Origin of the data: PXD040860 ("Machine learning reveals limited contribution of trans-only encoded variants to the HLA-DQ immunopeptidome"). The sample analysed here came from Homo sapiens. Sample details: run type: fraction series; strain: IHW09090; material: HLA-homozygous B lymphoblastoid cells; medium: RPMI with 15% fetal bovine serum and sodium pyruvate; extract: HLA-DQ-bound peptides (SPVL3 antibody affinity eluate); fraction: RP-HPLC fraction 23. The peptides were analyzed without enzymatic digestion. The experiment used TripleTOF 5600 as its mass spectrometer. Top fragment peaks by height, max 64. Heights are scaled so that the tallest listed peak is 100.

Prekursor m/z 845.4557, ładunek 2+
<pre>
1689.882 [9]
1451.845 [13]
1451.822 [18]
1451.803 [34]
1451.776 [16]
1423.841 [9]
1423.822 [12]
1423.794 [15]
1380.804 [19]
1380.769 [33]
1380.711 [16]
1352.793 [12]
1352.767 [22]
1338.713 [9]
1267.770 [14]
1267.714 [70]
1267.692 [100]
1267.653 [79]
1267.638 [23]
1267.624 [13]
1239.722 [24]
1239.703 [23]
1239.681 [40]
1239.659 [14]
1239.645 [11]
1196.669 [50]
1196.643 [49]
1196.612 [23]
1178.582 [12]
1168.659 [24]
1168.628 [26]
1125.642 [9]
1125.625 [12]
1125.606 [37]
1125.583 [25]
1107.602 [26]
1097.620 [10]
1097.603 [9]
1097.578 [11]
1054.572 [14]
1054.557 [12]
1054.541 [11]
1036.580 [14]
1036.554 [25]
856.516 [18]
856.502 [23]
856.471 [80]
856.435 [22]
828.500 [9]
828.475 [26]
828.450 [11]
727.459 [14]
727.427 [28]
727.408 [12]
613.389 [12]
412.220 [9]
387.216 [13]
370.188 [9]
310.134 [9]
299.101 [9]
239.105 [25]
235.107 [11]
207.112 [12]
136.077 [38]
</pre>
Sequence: VMRIINEPTAAAIAYG, high, 99%
Modifications: none; Calculated monoisotopic mass: 1688.8920 Da; Intensity explained: 44%; Bond coverage: 10 of 15; Protein: Endoplasmic reticulum chaperone BiP (HSPA5, P11021); Position in protein: 195-210; Species: Homo sapiens
Annotated peaks: 136.077 -> imm. Y, 239.105 -> y2, 370.188 -> b3-NH3, 387.216 -> b3, 412.220 -> PTAAA internal, 613.389 -> b5, 727.427 -> b6, 828.475 -> a7, 856.471 -> b7, 1036.554 -> b9-H2O, 1054.572 -> b9, 1097.620 -> a10, 1107.602 -> b10-H2O, 1125.606 -> b10, 1196.643 -> b11, 1239.681 -> a12, 1267.692 -> b12, 1352.767 -> a13, 1380.769 -> b13, 1451.803 -> b14